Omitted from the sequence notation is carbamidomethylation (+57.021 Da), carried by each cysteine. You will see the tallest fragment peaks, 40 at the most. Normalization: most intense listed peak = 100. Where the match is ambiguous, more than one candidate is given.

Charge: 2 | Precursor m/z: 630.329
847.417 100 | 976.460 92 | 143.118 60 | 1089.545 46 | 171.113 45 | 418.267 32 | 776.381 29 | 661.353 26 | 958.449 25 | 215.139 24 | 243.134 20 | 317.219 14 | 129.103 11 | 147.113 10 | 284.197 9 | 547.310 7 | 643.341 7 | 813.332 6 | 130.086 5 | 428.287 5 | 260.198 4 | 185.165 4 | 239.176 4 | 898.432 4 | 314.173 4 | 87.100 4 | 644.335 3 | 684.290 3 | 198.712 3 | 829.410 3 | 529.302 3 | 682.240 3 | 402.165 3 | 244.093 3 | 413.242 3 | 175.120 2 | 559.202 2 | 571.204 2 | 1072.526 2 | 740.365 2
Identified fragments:
* 147.113 = y1 +K
* 260.198 = y2 +L
* 317.219 = y3 +G
* 418.267 = y4 +T
* 547.310 = y5 +E
* 661.353 = y6 +N
* 776.381 = y7 +D
* 847.417 = y8 +A
* 976.460 = y9 +E
* 1089.545 = y10 +I
* 171.113 = b2 +AV
* 284.197 = b3 +I
* 413.242 = b4 +E
* 129.103 = y1-H2O
* 130.086 = y1-NH3
* 529.302 = y5-H2O
* 643.341 = y6-H2O
* 829.410 = y8-H2O
* 958.449 = y9-H2O
* 1072.526 = y10-NH3
* 143.118 = a2
* 215.139 = internal IE-CO
* 243.134 = internal IE
* 244.093 = internal NE
* 314.173 = internal IEA
* 402.165 = internal NETG
Top hit: AVIEADNETGLK, confident
Elemental formula: C53H90N14O21
Calculated monoisotopic mass: 1258.6405 Da
Explained intensity: 92%
Protein match: Small ribosomal subunit protein uS2 (rpsB, A0A0B7GX46)
Observed mass: 1258.643 Da
Specificity: one end was not made by the enzyme
Stretches of unproven order: A1-V2

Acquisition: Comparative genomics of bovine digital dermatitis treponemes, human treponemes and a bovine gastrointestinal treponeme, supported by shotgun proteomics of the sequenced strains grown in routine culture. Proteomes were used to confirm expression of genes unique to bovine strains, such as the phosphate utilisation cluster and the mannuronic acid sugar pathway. Experimental condition: organism: Treponema phagedenis; material: cell pellet. Enzyme: trypsin. The peptides were measured on Q Exactive.